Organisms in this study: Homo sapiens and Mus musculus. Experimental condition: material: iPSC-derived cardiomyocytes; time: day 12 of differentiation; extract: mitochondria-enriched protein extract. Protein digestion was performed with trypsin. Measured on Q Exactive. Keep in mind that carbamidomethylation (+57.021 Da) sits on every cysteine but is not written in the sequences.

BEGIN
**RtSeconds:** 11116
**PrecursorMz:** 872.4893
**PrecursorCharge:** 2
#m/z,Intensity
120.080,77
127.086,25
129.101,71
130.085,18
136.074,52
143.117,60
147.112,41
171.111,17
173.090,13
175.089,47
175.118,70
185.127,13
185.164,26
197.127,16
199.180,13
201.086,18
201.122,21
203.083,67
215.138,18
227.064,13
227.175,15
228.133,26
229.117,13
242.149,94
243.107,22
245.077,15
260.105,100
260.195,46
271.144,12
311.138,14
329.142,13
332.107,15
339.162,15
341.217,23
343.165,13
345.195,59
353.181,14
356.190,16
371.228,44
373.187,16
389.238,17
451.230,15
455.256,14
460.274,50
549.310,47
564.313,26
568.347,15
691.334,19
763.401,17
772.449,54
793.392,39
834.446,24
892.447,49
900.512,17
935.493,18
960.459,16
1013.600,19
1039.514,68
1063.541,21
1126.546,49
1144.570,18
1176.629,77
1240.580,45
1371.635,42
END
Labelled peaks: y1 (175.118) | y4 (549.310) | y6 (763.401) | y7 (834.446) | y8 (935.493) | y9 (1063.541) | y10 (1176.629) | b3 (341.217) | b4 (455.256) | b5 (568.347) | a2 (185.164) | internal QNI (356.190) | imm F (120.080)
Best match: LVQNIIQTAVDQFVR
Probability correct: 98%
Competing matches: nothing close
Mods: none
Explained intensity: 22%
Bond coverage: 9 of 14
Protein match: A-kinase anchor protein 12 (AKAP12, Q02952)
Organism: Homo sapiens
Residues whose order the peaks leave open: L1-Q3, V10-D11, Q12-V14